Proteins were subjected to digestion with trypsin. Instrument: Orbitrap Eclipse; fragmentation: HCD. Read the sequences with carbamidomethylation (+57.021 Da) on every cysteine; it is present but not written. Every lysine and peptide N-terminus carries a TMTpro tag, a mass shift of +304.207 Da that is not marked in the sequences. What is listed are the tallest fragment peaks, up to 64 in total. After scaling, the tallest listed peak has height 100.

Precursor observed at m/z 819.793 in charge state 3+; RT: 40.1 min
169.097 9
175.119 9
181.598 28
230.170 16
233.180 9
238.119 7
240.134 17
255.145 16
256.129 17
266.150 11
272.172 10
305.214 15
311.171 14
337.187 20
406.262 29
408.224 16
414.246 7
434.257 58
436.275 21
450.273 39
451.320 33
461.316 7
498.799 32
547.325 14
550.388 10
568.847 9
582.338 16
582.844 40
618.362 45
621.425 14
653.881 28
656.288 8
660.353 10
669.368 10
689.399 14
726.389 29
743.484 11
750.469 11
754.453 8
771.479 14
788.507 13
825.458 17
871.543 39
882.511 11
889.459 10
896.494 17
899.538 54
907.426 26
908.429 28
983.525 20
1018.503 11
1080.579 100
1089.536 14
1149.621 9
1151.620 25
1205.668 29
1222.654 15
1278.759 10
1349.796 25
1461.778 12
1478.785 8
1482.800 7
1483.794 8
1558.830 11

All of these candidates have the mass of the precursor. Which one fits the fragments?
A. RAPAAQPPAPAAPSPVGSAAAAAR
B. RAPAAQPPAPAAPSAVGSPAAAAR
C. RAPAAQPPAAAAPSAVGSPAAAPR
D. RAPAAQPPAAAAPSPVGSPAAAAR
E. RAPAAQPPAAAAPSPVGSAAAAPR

Which one? C, RAPAAQPPAAAAPSAVGSPAAAPR. In terms of matched b and y ions, the counts are 10 for A, 10 for B, 24 for C, 18 for D and 20 for E.

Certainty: 99%
Ions assigned: 1080.579: y_12, 899.538: b_6, 618.362: b_10²⁺, 582.844: b_9²⁺, 450.273: b_6²⁺, 871.543: a_6, 498.799: b_7²⁺, 726.389: y_8, 653.881: b_11²⁺, 1151.620: y_13, 337.187: internal-PPAA, 983.525: y_11, 256.129: internal-APS, 825.458: y_9, 896.494: y_10, 240.134: internal-APA, 408.224: internal-PPAAA, 582.338: y_6, 255.145: y_2-NH3, 1222.654: y_14, 305.214: cleaved tag, 689.399: b_12²⁺, 547.325: b_8²⁺, 311.171: internal-APAA, 771.479: b_5, 1461.778: y_17, 882.511: b_6-NH3, 266.150: internal-PPA, 1558.830: y_18, 743.484: a_5, 669.368: y_7, 272.172: y_2, 175.119: y_1, 169.097: internal-AP, 754.453: b_5-NH3, 414.246: y_4, 461.316: b_1, 238.119: internal-APS-H2O
Probably co-isolated: EPESAAEAVK (2+, m/z 819.96): 451.320: y_1, 550.388: y_2, 621.425: y_3, 660.353: b_3, 750.469: y_4, 889.459: b_6, 1018.503: b_7, 1089.536: b_8, 1205.668: y_9